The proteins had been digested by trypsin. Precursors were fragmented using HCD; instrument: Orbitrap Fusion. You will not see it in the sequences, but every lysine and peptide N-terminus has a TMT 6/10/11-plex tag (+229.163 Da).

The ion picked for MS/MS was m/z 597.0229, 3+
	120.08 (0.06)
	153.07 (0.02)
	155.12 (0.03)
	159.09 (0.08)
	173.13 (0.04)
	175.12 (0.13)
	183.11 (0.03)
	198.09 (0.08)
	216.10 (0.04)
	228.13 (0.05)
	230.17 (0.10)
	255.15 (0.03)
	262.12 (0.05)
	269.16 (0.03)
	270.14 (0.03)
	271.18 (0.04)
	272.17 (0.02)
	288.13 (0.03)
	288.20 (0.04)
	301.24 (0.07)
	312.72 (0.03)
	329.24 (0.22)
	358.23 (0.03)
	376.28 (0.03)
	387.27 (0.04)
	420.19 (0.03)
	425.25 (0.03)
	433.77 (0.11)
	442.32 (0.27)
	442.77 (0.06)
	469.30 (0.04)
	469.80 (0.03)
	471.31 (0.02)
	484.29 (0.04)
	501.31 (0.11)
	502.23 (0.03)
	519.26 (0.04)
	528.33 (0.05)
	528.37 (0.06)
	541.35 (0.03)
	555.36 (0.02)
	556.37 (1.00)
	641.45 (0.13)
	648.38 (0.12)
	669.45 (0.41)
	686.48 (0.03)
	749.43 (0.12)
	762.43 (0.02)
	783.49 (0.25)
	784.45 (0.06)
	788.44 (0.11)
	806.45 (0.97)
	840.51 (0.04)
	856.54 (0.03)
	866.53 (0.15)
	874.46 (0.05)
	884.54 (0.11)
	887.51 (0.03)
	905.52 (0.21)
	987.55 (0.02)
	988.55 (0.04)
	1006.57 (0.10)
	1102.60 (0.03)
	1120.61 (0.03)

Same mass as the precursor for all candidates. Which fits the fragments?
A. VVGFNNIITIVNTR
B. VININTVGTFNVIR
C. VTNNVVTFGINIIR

Option B: VININTVGTFNVIR. Matched b and y ion counts: 2 for A, 16 for B and 3 for C.

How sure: 99%
Marked peaks: {"b3": 556.37, "y7": 806.45, "b4": 669.45, "b2": 442.32, "b5": 783.49, "b1": 329.24, "y8": 905.52, "b6-H2O": 866.53, "y1": 175.12, "a4": 641.45, "y5": 648.38, "y6": 749.43, "y4": 501.31, "y7-H2O": 788.44, "b6": 884.54, "y9": 1006.57, "tag ion": 230.17, "int NT-H2O": 198.09, "a1": 301.24, "a3": 528.37, "imm. F": 120.08, "int IN": 228.13, "int FN": 262.12, "y2": 288.20, "int NT": 216.10, "y9-H2O": 988.55, "y2-NH3": 271.18, "y3": 387.27, "y4-NH3": 484.29, "y10-H2O": 1102.60, "int GTFN": 420.19, "a6": 856.54, "y8-H2O": 887.51, "y10": 1120.61}